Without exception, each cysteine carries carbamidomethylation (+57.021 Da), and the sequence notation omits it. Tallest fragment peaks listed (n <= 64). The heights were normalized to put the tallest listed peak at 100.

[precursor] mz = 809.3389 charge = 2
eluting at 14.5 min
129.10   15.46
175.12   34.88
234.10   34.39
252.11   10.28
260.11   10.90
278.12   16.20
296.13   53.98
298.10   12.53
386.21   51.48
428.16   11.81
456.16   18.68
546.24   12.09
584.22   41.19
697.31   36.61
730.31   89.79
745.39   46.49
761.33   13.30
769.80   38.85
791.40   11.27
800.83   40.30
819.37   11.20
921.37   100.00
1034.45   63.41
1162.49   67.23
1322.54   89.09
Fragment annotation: y1 175.12, y3 386.21, y4 546.24, y6 761.33, y7 921.37, y8 1034.45, y9 1162.49, y10 1322.54, y11++ 730.31, b3 296.13, b4 456.16, b5 584.22, b6 697.31, b3-H2O 278.12, precursor-NH3++ 800.83, int HC 298.10
Candidate: GTHCQICTNCPNR (0.99)
Mods: only the fixed ones; Chemical formula: C61H100N24O22S3; Monoisotopic mass: 1616.6606 Da; Precursor mass error: +1.6 ppm; Share of listed intensity explained: 80%; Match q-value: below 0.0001; Protein match: Integrin beta (A0A7M7Q4J8); Location: 663-675; Neutral mass: 1616.663 Da; Stretches of unproven order: G1-T2, T8-N9, P11-N12

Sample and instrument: The sample material stems from Nasonia vitripennis. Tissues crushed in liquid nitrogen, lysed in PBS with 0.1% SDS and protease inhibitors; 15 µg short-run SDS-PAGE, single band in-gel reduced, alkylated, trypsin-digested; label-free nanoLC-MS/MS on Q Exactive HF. Digestion protease: trypsin. Mass spectrometer used: Q Exactive HF.